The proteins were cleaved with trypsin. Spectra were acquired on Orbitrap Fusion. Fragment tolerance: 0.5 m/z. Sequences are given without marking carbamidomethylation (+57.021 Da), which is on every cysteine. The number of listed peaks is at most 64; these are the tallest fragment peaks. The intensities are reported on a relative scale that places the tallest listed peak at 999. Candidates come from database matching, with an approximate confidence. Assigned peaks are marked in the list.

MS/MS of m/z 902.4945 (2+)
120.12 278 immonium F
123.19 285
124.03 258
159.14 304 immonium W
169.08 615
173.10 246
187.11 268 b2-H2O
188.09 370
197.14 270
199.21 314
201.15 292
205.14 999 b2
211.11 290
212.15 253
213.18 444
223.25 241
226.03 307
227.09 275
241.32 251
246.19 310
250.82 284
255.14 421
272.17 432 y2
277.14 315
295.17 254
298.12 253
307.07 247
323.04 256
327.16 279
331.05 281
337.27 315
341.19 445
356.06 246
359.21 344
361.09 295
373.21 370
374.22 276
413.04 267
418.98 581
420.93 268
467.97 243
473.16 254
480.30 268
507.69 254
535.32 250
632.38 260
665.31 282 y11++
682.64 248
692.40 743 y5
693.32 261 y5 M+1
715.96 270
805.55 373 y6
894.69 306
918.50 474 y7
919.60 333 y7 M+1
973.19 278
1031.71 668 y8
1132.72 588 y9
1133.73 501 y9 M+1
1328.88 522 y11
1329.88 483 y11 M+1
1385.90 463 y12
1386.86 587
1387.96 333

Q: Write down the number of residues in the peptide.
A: The peptide has 16 residues.

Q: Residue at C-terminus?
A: R = arginine.

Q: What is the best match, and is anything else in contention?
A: GM(ox)LTGPVTILLWSFPR
Estimated probability: 99%

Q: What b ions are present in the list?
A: b2.

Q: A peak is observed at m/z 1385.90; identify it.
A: Peak at m/z 1385.90, assigned y12: the last 12 residues (GPVTILLWSFPR), charge 1+.

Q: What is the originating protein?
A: 5-methyltetrahydropteroyltriglutamate--homocysteine methyltransferase (metE, P57142), residues 548 to 563.